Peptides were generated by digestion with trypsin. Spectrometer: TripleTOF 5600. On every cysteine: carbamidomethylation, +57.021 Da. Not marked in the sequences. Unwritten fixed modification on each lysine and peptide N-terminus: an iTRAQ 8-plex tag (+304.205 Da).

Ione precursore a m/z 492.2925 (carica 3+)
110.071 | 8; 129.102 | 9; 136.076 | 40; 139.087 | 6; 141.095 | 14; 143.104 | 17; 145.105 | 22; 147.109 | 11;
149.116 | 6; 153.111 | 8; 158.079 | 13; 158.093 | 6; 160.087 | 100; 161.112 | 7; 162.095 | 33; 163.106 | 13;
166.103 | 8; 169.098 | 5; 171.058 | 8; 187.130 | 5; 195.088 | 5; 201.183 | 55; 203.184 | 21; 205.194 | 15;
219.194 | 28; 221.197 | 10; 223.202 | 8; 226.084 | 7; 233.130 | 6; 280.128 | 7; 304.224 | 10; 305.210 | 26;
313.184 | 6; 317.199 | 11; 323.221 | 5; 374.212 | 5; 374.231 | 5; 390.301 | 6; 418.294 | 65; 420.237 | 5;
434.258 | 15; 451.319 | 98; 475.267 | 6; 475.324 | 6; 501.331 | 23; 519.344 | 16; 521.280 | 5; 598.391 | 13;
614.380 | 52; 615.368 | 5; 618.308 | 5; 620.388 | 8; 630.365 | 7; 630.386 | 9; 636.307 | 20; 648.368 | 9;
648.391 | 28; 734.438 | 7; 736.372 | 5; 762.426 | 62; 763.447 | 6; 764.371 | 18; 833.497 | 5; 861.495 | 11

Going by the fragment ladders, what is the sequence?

Neutral precursor mass: 1473.856 Da, from m/z 492.2925 at charge 3+.

Reading the b ions from the N-terminus, with a proton (1.007) as the start:
b1 418.294: +417.287 = L/I with the terminal +304.21
b2 519.344: +101.050 = T
b3 648.391: +129.047 = E
b4 762.426: +114.035 = N
b5 861.495: +99.069 = V
The last b ion falls 595.36 short of MH+ minus water, which corresponds to a gap that may be K(+304.21) + Y (this step gives no order)

Result: LTENV[595.36], incomplete where a mass is shown. I and L are not distinguished.

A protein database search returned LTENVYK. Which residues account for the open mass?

595.36: YK[iTRAQ8plex], 595.364 by calculation
Peptide mass: 1473.865 Da (calculated).

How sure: 99%
Explained peaks:
ion	m/z
imm Y	136.076
whole tag	305.210
a1	390.301
b1	418.294
y1	451.319
b2-H2O	501.331
b2	519.344
y2	614.380
a3	620.388
b3	648.391
a4	734.438
b4	762.426
a5	833.497
b5	861.495